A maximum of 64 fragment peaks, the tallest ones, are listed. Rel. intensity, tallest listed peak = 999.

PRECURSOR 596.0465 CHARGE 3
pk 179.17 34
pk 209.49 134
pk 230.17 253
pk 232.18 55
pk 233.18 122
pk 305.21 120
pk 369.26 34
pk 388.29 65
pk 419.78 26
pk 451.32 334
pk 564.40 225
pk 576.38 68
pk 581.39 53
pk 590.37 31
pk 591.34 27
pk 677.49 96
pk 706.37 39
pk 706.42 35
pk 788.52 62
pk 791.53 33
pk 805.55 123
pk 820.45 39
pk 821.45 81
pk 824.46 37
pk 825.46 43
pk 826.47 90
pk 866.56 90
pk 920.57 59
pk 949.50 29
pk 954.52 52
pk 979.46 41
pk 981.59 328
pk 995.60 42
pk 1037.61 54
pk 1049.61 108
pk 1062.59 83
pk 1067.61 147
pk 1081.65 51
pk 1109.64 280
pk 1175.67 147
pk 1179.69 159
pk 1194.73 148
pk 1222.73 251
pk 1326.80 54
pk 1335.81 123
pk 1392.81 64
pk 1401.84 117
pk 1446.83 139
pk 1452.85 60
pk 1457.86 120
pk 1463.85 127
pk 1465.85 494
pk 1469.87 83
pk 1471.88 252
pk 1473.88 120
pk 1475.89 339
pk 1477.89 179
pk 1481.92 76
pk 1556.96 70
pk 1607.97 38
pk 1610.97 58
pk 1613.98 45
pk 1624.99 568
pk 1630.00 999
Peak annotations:
y1 451.32
y2 564.40
y3 677.49
y4 805.55
y5 920.57
y6 1049.61
b1++ 369.26
b2 866.56
b3 981.59
b4 1109.64
b5 1222.73
b6 1335.81
y4-NH3 788.52
a4 1081.65
a5 1194.73
parent-NH3+++ 590.37
tag ion 305.21
Best hit: [TMTpro]-K[TMTpro]EDQLLK[TMTpro]
Chance of being right: 0.95
Chemical formula: C62[13C]21H143N13[15N]6O22
Mass error: -0.3 ppm
Matched intensity: 29%
Source protein: Titin (TTN, A0A9F5I8Y1)
Taxon: Python bivittatus
Stretches of unproven order: none

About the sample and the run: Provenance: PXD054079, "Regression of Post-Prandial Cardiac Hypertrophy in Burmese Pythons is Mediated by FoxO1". The sample under study is from Python bivittatus. Conditions of this sample: material: heart ventricle tissue; mixed: pooled feeding timepoints (TMT multiplex). Protease for the digest: trypsin. Mass spectrometer used: Q Exactive HF-X. Processing: isotope clusters collapsed and converted to charge 1; other peaks left as measured.